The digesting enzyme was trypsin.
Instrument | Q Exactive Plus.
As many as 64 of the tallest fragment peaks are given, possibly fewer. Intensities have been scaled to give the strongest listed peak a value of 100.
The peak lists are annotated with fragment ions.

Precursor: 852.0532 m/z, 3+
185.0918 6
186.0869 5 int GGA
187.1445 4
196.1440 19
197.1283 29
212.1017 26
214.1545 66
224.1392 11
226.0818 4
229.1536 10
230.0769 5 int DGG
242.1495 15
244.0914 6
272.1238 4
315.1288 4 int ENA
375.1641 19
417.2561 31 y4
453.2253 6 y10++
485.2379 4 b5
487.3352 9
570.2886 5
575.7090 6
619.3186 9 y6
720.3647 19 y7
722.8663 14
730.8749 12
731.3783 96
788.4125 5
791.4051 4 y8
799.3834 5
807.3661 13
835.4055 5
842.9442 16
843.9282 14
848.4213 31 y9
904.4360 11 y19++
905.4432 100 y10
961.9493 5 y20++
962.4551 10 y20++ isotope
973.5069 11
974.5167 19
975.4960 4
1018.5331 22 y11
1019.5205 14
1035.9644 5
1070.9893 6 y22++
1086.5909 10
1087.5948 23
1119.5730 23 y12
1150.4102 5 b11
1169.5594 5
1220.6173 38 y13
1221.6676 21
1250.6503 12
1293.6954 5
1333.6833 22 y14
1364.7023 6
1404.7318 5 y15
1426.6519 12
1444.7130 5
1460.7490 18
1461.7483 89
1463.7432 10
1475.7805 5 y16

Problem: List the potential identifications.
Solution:
1) AVENAM(+15.99)DGC(+57.02)DAAITTLGGATSDGGKR | 99%

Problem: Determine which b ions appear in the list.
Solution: b5 and b11.

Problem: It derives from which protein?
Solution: NAD(P)-binding domain-containing protein (PHATRDRAFT_26382, B7FVE3), residues 101 to 126.